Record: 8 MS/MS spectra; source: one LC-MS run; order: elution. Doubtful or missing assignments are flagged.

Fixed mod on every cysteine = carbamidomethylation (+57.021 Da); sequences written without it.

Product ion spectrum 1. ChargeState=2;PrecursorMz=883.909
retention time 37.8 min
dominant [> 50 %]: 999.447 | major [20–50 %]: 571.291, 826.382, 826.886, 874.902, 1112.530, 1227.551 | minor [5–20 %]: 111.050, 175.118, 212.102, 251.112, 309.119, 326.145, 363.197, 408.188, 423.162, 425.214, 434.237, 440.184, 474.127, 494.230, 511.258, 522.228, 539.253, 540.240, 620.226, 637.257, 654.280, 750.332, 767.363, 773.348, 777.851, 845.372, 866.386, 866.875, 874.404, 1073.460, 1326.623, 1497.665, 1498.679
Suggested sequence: NPGGNVDLPESDHATSR isolated at M+1
Probability: 0.99
Close rivals: n/a
Interpreted peaks:
175.12 → y1
212.10 → b2
251.11 → b3-H2O
309.12 → b4-NH3
326.15 → b4
363.20 → y3
423.16 → b5-NH3
425.21 → int. PGGNV
434.24 → y4
440.18 → b5
511.26 → a6
522.23 → b6-NH3
539.25 → b6
540.24 → int. PGGNVD
571.29 → y5
637.26 → b7-NH3
654.28 → b7
750.33 → b8-NH3
767.36 → b8
773.35 → y7
777.85 → y15 2+
826.38 → y16 2+
826.89 → y16 2+ 13C
874.40 → precursor-H2O 2+
874.90 → precursor-NH3 2+
999.45 → y9
1112.53 → y10
1227.55 → y11
1326.62 → y12
1497.67 → y14
1498.68 → y14 13C

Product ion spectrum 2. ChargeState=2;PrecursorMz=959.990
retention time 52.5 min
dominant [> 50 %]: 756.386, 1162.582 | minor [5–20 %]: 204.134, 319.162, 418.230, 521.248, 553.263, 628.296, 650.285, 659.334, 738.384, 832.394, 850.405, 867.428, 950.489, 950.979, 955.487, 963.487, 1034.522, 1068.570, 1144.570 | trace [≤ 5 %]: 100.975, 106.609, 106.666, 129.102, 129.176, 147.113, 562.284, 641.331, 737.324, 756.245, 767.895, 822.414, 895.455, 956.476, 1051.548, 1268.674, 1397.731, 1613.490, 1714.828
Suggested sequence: GAGPTHESILAQPPGSVDGK isolated at M+1
Probability: 0.99
Close rivals: n/a
Interpreted peaks:
129.10 → y1-H2O
147.11 → y1
204.13 → y2
319.16 → y3
418.23 → y4
521.25 → b6
553.26 → int. PPGSVD
562.28 → y6
641.33 → y7-H2O
650.29 → b7
659.33 → y7
737.32 → b8
738.38 → y8-H2O
756.39 → y8
767.90 → y15 2+
822.41 → a9
832.39 → b9-H2O
850.41 → b9
867.43 → y9-NH3
895.46 → y18 2+
950.49 → precursor-H2O 2+
950.98 → precursor-NH3 2+
955.49 → y10
963.49 → b10
1034.52 → b11
1051.55 → y11-NH3
1068.57 → y11
1144.57 → b12-H2O
1162.58 → b12
1268.67 → y13
1397.73 → y14
1714.83 → b18

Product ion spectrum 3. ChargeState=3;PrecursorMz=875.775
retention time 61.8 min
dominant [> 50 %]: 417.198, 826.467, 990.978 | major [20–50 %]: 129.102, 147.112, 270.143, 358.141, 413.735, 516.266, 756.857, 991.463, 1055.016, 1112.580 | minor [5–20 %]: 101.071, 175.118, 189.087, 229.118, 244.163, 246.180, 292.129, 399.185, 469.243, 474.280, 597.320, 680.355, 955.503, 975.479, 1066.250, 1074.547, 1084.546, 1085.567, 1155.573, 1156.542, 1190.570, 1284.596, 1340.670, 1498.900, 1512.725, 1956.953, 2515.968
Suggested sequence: STVEVKPIEEPMEAEEPPKEEVK isolated at M+1
Probability: 0.99
Close rivals: n/a
Interpreted peaks:
129.10 → y1-H2O
147.11 → y1
189.09 → b2
229.12 → int. VE
246.18 → y2
270.14 → b3-H2O
358.14 → int. EPM
399.19 → b4-H2O
413.74 → y7 2+
417.20 → b4
516.27 → b5
680.36 → int. PPKEEV
756.86 → y13 2+
826.47 → y7
955.50 → y8
990.98 → y17 2+
1055.02 → y18 2+
1084.55 → y9
1112.58 → b10
1155.57 → y10
1340.67 → b12
1512.73 → y13

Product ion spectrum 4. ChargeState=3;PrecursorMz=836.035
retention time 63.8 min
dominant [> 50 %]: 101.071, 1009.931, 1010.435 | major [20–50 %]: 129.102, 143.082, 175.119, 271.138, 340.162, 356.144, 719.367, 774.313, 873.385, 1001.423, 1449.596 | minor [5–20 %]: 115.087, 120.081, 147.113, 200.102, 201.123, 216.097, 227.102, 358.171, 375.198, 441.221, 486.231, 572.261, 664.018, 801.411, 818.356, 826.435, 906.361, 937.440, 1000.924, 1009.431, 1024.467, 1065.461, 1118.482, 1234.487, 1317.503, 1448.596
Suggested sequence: AAQSQPEETLSENNMVSDMHER isolated at M+3
Probability: 0.98
Close rivals: n/a
Interpreted peaks:
101.07 → immonium Q
115.09 → a2
143.08 → b2
175.12 → y1
271.14 → b3
340.16 → b4-H2O
356.14 → int. PEE
358.17 → b4
441.22 → y3
486.23 → b5
572.26 → y4
774.31 → y6
873.39 → y7
1000.92 → y17-NH3 2+
1001.42 → y17-NH3 2+ 13C
1009.43 → y17 2+
1009.93 → y17 2+ 13C
1010.44 → y17 2+ 13C2
1118.48 → y9
1448.60 → y12
1449.60 → y12 13C

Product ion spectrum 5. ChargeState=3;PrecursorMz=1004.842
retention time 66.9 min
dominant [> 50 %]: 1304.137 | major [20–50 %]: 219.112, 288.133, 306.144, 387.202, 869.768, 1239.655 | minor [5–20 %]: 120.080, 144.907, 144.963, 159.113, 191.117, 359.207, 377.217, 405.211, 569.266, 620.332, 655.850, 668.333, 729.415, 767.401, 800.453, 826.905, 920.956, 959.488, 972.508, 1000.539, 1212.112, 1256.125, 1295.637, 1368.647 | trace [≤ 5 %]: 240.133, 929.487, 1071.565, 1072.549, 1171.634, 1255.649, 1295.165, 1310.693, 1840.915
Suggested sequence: FASVPSGGGGGVVVSSGGGGGAAPAAAEAPKVEEK isolated at M+1
Probability: 0.90
Close rivals: n/a
Interpreted peaks:
120.08 → immonium F
191.12 → a2
219.11 → b2
240.13 → int. AAP
288.13 → b3-H2O
306.14 → b3
377.22 → a4
387.20 → b4-H2O
405.21 → b4
620.33 → y12 2+
655.85 → y13 2+
729.42 → y6
800.45 → y7
920.96 → y21 2+
929.49 → y8
1000.54 → y9
1071.57 → y10
1072.55 → b13
1212.11 → y29 2+
1239.66 → y12
1295.17 → b32-H2O 2+
1295.64 → b32-NH3 2+
1310.69 → y13
1840.92 → y21

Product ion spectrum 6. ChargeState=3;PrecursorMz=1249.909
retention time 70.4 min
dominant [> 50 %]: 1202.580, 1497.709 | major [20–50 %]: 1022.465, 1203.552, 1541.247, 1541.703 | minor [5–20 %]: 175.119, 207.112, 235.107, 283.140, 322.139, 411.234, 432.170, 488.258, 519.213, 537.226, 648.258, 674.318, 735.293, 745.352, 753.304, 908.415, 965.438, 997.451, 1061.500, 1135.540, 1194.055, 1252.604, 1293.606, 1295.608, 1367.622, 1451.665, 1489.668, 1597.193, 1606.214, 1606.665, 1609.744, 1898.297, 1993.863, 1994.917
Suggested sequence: SFSSQESPYGSSVPNAKPSEAGTGTSALGGYAGEGGAQR isolated at M+1
Probability: 0.98
Close rivals: n/a
Interpreted peaks:
175.12 → y1
207.11 → a2
235.11 → b2
283.14 → int. PNA
322.14 → b3
411.23 → int. PNAK
432.17 → int. SSQE
488.26 → y5
519.21 → b5-H2O
537.23 → b5
648.26 → b6-H2O
674.32 → y7
735.29 → b7-H2O
745.35 → y8
753.30 → b7
908.42 → y9
965.44 → y10
997.45 → y22 2+
1022.47 → y11
1061.50 → y23 2+
1135.54 → y12
1194.06 → y26-NH3 2+
1202.58 → y26 2+
1293.61 → y14
1295.61 → y28 2+
1367.62 → y30 2+
1451.67 → y16
1497.71 → y32 2+
1541.25 → y33 2+
1609.74 → y18

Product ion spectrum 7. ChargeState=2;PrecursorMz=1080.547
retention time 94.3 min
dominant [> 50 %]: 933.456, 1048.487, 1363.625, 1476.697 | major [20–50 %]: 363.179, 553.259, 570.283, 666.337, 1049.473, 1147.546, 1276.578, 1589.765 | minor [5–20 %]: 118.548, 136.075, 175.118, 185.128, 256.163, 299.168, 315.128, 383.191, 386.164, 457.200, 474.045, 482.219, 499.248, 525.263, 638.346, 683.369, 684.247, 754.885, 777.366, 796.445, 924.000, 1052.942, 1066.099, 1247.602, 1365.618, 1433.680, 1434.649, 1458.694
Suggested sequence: ALAENALISEVN(deam)GVLWDMGR isolated at M+1
Probability: 0.90
Close rivals: n/a
Interpreted peaks:
175.12 → y1
185.13 → b2
256.16 → b3
299.17 → int. NAL
315.13 → int. AEN
363.18 → y3
386.16 → int. AENA
482.22 → b5-NH3
499.25 → b5
553.26 → b6-NH3
570.28 → b6
666.34 → b7-NH3
683.37 → b7
777.37 → y6
796.45 → b8
933.46 → y8
1048.49 → y9
1147.55 → y10
1276.58 → y11
1363.63 → y12
1458.69 → y13-H2O
1476.70 → y13
1589.77 → y14

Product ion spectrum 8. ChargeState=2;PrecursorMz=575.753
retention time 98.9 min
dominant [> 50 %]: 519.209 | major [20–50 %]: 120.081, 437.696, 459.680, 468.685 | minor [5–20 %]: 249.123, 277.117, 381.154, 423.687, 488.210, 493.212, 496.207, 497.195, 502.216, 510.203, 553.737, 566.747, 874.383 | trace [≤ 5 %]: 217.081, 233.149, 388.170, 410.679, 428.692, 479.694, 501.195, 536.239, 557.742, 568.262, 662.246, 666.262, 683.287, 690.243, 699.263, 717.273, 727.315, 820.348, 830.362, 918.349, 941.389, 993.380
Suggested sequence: FEFDIIDTL with a calcium ion in place of two protons (+37.947 Da); the site is not settled
Probability: 0.75
Close rivals: n/a
Interpreted peaks:
120.08 → immonium F
233.15 → y2
249.12 → a2
277.12 → b2
566.75 → precursor-H2O 2+
662.25 → a5
690.24 → b5
727.32 → y6
874.38 → y7
918.35 → b7

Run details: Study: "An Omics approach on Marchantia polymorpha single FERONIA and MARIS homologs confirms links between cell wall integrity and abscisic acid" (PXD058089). Species: Marchantia polymorpha. Sample details: run type: fraction series; material: thallus with rhizoids; pooled conditions: Tak-1, Tak-2, Mpfer-1, Mpmri-1; extract: strong cation exchange fractionation; fraction: SCX fraction 6. Protease: trypsin. Run on Q Exactive Plus, fragmented with HCD.